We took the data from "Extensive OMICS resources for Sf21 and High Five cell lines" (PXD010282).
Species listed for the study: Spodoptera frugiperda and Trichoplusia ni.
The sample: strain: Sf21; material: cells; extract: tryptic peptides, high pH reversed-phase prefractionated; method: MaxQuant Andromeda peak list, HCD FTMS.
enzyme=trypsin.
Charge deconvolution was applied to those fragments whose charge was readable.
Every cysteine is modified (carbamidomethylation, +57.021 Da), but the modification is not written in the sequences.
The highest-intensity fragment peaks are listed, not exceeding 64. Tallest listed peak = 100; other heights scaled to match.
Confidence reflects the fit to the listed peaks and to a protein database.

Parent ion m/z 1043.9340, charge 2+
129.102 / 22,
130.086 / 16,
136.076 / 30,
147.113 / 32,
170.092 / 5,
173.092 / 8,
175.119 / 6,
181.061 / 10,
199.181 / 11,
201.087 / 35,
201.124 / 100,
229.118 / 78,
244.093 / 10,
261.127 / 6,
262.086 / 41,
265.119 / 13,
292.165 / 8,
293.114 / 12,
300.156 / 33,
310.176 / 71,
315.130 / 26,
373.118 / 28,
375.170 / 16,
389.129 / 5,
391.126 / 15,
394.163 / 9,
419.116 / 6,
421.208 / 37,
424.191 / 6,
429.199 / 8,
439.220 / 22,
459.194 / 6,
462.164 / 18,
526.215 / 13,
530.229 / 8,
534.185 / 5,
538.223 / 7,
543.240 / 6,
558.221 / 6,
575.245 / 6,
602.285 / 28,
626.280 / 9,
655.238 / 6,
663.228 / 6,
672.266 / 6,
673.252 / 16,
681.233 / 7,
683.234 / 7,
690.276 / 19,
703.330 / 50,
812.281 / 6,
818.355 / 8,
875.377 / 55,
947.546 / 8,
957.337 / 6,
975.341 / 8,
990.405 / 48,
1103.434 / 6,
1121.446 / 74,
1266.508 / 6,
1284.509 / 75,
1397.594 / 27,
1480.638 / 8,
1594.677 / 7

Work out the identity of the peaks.
129.10	y1-H2O
130.09	y1-NH3
136.08	immonium Y
147.11	y1
173.09	internal-AE-CO
201.09	internal-AE
201.12	a2
229.12	b2
244.09	internal-EN
261.13	internal-M(ox)L
262.09	internal-NM(ox)
265.12	internal-TY
292.17	y2-H2O
293.11	internal-YE
300.16	b3
310.18	y2
315.13	internal-AEN
373.12	internal-ENM(ox)-H2O
375.17	internal-NM(ox)L
389.13	internal-DGDT
391.13	internal-ENM(ox)
394.16	internal-TYE
421.21	y3-H2O
424.19	internal-M(ox)LY
429.20	b4
439.22	y3
462.16	internal-AENM(ox)
526.22	b5-NH3
543.24	b5
602.29	y4
626.28	b6-CH4SO
672.27	b6-H2O
673.25	b6-NH3
690.28	b6
703.33	y5
818.36	y6
875.38	y7
990.41	y8
1103.43	y9-H2O
1121.45	y9
1266.51	y10-H2O
1284.51	y10
1397.59	y11
1480.64	y12-CH4SO
1594.68	y13-CH4SO

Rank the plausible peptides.
DIAENM(ox)LYMDGDTYEYK, 0.99

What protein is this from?
RNA polymerase II-associated factor 1 homolog (LOC118270956, A0A2H1V6L8, Spodoptera frugiperda), residues 272 to 288.

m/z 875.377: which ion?
Ion y7 is the peak at m/z 875.377: the last 7 residues (GDTYEYK), charge 1+.

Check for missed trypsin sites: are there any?
There are none.

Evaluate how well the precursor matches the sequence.
The calculated m/z equals 1043.9346; accordingly, the error equals -0.6 ppm.